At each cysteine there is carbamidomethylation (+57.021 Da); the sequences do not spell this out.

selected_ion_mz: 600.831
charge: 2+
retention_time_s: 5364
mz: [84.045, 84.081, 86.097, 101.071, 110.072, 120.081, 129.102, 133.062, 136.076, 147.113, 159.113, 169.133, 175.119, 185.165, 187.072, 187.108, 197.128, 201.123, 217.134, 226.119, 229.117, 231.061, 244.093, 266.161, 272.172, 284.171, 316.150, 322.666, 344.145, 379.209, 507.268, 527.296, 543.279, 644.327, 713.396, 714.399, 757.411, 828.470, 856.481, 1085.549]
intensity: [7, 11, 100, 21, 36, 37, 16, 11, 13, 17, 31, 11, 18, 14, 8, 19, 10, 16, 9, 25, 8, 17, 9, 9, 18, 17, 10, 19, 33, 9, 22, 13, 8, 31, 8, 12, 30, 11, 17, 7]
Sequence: FPQVQAFVHK (0.90)
Modified residues: none; Theoretical neutral mass: 1199.6451 Da; Protein match: Selenoprotein F (CELE_Y76B12C.3, Q9N4C6); Residues: 89-98; Observed mass: 1199.647 Da; Residues whose order the peaks leave open: P2-Q3, V4-V8
Fragment ions:
84.045	immonium Q-NH3
84.081	immonium K-NH3
101.071	immonium Q
110.072	immonium H
120.081	immonium F
129.102	y1-H2O
147.113	y1
217.134	a2
266.161	y2-H2O
284.171	y2
527.296	y9++
828.470	y7

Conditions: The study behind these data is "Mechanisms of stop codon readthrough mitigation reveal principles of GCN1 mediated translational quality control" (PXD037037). The study's record names Caenorhabditis elegans and Homo sapiens. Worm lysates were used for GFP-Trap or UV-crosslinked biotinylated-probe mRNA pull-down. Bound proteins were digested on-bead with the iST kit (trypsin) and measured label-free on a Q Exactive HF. Enzyme used for proteolysis: trypsin. The instrument was Q Exactive HF, and the fragmentation method was HCD.